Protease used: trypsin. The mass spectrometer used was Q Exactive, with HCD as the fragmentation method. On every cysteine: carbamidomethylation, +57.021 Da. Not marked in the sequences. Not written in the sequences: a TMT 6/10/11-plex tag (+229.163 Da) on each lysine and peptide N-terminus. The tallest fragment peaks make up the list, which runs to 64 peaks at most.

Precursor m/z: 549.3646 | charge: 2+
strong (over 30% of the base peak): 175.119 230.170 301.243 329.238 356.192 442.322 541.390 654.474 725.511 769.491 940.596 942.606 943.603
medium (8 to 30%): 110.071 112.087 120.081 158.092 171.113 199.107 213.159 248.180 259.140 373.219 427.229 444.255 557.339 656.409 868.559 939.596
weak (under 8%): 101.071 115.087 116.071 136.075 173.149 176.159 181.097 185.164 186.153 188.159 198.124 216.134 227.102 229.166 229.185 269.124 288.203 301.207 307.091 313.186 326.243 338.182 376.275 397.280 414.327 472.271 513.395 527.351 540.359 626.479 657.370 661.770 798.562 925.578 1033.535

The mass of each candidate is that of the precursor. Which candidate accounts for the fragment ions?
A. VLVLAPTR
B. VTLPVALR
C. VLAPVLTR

A. Count of matched b and y ions: 11 for A, 4 for B and 5 for C.

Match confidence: 99%
Fragment annotation:
mz,ion
230.170,intact tag
175.119,y1
541.390,b3
654.474,b4
769.491,y7
356.192,y3-17
329.238,b1
442.322,b2
725.511,b5
301.243,a1
656.409,y6
557.339,y5
373.219,y3
259.140,y2-17
199.107,PT internal
427.229,y4-17
158.092,y1-17
444.255,y4
171.113,PT-28 internal
213.159,LV internal
112.087,Imm-R-17
326.243,LVL internal
513.395,a3
414.327,a2
540.359,p-18^2
185.164,LV-28 internal
181.097,PT-18 internal
626.479,a4
397.280,LVLA internal